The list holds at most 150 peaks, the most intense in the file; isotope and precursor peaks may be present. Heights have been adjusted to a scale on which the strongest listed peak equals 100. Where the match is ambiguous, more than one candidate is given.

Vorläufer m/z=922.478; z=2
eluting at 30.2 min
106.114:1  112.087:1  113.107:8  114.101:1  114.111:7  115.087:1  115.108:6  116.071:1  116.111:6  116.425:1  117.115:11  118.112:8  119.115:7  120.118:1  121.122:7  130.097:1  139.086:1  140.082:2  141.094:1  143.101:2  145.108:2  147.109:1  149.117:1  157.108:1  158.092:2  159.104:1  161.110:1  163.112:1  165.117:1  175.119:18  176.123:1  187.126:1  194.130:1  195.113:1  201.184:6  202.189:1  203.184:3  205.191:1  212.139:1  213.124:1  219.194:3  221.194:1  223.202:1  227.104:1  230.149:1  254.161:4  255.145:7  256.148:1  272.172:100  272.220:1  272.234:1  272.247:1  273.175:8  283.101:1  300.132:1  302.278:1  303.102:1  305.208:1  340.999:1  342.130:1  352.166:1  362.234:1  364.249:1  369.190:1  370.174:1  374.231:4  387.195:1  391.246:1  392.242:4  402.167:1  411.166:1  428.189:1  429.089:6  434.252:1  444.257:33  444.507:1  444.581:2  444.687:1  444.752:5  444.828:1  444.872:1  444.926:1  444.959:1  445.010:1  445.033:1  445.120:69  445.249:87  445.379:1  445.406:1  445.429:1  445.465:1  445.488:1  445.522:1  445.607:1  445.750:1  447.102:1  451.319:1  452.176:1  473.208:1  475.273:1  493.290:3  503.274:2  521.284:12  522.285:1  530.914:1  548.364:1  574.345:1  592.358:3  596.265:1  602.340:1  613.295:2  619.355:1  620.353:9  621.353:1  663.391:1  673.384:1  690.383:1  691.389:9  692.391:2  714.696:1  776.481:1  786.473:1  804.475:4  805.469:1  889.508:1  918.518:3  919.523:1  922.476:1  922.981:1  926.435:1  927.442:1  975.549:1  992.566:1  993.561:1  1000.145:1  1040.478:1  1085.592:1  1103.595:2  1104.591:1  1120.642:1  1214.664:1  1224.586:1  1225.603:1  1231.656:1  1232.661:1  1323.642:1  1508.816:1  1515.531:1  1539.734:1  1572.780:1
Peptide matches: {"(itraq8)-SEVALNGQQPEDPR": 0.99}
Modified residues: an iTRAQ 8-plex tag on the N-terminus
Formula: C70[13C]7H126N23[15N]O28
Theoretical neutral mass: 1842.9379 Da
Share of listed intensity explained: 50%
Backbone bonds with an ion: 12 of 13
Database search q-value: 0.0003
Measured neutral mass: 1842.941 Da
Fragment matches: y2+ at 272.17, y1+ at 175.12, b2+ at 521.28, reporter at 117.12, b4+ at 691.39, b3+ at 620.35, reporter at 118.11, reporter at 113.11, reporter at 121.12, reporter at 119.12, y2-NH3+ at 255.15, reporter at 114.11, reporter at 116.11, reporter at 115.11, b1+ at 392.24, b5+ at 804.48, y2-H2O+ at 254.16, a3+ at 592.36, b6+ at 918.52, a2+ at 493.29, b2-H2O+ at 503.27, y1-NH3+ at 158.09, b8+ at 1103.60, b4+ 13C at 692.39, y5+ at 613.30, b2+ 13C at 522.29, b3+ 13C at 621.35, internal PED at 342.13, b9+ at 1231.66, precursor++ at 922.48, cleaved tag at 305.21, b7+ at 975.55, a4+ at 663.39, y1-H2O+ at 157.11, y11+ at 1224.59, a5+ at 776.48, imm(R-NH3) at 112.09, y9+ at 1040.48, precursor++ 13C at 922.98, y3-NH3+ at 370.17, y5-NH3+ at 596.27, b5+ 13C at 805.47, b4-H2O+ at 673.38, b6+ 13C at 919.52, b9+ 13C at 1232.66, y2-NH3+ 13C at 256.15, b12+ at 1572.78, b3-H2O+ at 602.34, y8+ at 926.44, y1+ 13C at 176.12, b8+ 13C at 1104.59, b8-H2O+ at 1085.59, y11+ 13C at 1225.60, b5-H2O+ at 786.47, internal NGQ at 300.13, y12+ at 1323.64, y3-H2O+ at 369.19, a1+ at 364.25, reporter at 114.10, internal NGQQ at 428.19, y8+ 13C at 927.44, reporter at 120.12, y3+ at 387.20, internal PE at 227.10

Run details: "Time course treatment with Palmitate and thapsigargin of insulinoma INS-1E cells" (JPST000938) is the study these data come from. The sample was obtained from Rattus rattus. Recorded for this sample: material: INS-1E insulinoma cells; strain: INS-1E. Proteins were subjected to digestion with trypsin. Instrument: LTQ Orbitrap Velos; fragmentation: HCD.